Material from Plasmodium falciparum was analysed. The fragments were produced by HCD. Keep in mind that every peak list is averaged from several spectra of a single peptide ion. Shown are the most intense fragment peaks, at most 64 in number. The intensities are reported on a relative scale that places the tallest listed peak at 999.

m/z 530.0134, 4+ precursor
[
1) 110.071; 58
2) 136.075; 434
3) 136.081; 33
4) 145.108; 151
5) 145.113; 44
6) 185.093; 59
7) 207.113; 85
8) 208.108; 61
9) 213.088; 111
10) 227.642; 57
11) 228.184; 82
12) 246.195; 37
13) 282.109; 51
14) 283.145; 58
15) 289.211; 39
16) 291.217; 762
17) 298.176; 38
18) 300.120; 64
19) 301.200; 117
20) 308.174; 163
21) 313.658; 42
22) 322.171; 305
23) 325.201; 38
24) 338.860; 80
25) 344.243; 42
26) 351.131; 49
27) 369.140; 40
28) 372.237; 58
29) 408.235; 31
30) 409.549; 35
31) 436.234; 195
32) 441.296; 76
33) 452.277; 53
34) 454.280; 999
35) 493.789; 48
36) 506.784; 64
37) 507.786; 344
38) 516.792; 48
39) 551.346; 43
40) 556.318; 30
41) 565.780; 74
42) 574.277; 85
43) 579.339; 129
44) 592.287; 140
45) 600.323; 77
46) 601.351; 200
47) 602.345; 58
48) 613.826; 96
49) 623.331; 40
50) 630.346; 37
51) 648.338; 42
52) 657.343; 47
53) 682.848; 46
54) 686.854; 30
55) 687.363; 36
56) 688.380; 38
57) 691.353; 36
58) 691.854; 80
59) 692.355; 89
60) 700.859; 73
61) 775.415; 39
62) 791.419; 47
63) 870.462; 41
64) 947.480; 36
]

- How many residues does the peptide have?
  A total of 14 residues.

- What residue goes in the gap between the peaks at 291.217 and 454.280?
  Gap: 163.063 | Match: tyrosine (Y) | Residue mass: 163.063

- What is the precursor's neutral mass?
  By the relation M = (m/z − 1.00728) × 4, M is 2116.024 Da.

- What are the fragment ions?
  [(291.217, "y1"), (454.280, "y2"), (227.642, "y2++"), (601.351, "y3"), (688.380, "y4"), (775.415, "y5"), (630.346, "y8++"), (308.174, "b1"), (436.234, "b2"), (565.780, "b7++"), (592.287, "b4-H3PO4"), (516.792, "b7-H3PO4++"), (408.235, "a2"), (185.093, "int. PD-CO"), (213.088, "int. PD"), (282.109, "int. PDS-H2O"), (300.120, "int. PDS"), (344.243, "int. AK[iTRAQ4plex]"), (441.296, "int. PAK[iTRAQ4plex]"), (556.318, "int. AK[iTRAQ4plex]PD"), (136.075, "Imm-Y"), (145.108, "tag ion"), (602.345, "y3 iso1")]

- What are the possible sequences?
  [iTRAQ4plex]-YQSS[Phospho]PAK[iTRAQ4plex]PDSSFYK[iTRAQ4plex], 0.85; or [iTRAQ4plex]-YQS[Phospho]SPAK[iTRAQ4plex]PDSSFYK[iTRAQ4plex], 0.15

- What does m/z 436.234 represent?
  m/z 436.234 is b2: the first 2 residues (YQ), charge 1+.